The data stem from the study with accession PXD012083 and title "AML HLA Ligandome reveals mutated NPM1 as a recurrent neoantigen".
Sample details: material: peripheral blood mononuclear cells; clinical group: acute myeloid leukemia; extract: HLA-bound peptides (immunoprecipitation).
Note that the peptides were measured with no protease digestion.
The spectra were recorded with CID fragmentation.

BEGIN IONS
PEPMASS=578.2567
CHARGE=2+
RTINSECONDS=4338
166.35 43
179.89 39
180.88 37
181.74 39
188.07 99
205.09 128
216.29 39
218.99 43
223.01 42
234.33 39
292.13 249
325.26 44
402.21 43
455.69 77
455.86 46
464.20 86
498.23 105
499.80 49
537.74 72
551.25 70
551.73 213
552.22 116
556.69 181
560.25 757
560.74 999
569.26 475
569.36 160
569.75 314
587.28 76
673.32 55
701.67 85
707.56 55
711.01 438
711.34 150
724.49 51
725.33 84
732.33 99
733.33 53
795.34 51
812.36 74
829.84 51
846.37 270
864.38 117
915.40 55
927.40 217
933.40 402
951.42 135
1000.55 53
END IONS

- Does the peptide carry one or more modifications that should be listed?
  No, nothing to report.

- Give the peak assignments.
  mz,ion
205.09,y1 +W
292.13,y2 +S
725.33,y5 +RYN
812.36,y6 +S
927.40,y7 +D
464.20,y7(2+)
587.28,b5
864.38,b7 +YN
951.42,b8 +S
795.34,y6-NH3
455.69,y7-NH3(2+)
732.33,b6-H2O
733.33,b6-NH3
846.37,b7-H2O
933.40,b8-H2O
569.26,p-H2O(2+)
569.75,p-NH3(2+)

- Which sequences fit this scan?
  1. EVDSRYNSW (confidence 0.99)

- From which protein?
  UDP-glucose:glycoprotein glucosyltransferase 1 (UGGT1, Q9NYU2), residues 465 to 473.

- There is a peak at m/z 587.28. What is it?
  The m/z 587.28 peak is b5, meaning the first 5 residues (EVDSR), charge 1+.